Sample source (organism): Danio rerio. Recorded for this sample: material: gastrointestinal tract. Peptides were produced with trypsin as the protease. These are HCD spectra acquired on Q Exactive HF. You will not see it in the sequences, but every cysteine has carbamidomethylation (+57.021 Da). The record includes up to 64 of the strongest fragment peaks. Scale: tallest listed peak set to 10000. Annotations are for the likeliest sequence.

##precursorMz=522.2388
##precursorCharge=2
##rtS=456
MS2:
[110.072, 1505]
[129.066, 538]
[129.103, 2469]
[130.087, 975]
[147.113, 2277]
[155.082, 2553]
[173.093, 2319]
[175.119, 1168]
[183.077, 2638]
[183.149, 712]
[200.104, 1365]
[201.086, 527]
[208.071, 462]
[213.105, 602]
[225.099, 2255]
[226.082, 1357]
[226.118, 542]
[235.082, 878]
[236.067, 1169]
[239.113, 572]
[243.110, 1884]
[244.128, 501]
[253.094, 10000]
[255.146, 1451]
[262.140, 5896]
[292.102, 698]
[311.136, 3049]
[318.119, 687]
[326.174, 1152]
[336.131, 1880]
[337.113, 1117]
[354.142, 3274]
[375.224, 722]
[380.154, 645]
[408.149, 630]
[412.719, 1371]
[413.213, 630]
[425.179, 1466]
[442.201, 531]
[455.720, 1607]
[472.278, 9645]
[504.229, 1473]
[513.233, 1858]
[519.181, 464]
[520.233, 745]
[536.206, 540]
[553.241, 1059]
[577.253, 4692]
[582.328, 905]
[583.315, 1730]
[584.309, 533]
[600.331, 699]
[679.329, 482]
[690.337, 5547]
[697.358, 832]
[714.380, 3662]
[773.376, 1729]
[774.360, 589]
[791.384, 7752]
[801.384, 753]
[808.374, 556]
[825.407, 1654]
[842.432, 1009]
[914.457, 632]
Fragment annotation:
  175.119 y1 +R
  520.233 y4 +GQC
  577.253 y5 +G
  690.337 y6 +L
  791.384 y7 +T
  253.094 b2 +DH
  354.142 b3 +T
  773.376 y7-H2O
  774.360 y7-NH3
  455.720 y8-H2O²⁺
  235.082 b2-H2O
  336.131 b3-H2O
  225.099 a2
  513.233 precursor-H2O²⁺
  243.110 int(GGQ)
  110.072 imm. H
Ranked matches:
* DHTLGGQCR (99%)
Calculated monoisotopic mass: 1042.4614 Da | Precursor mass error: +1.6 ppm | Bonds covered: 5 of 8 | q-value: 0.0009 | Source protein: Meprin A subunit (mep1a.2, B3DKP9) | Order taken from the database: D1-H2, G6-C8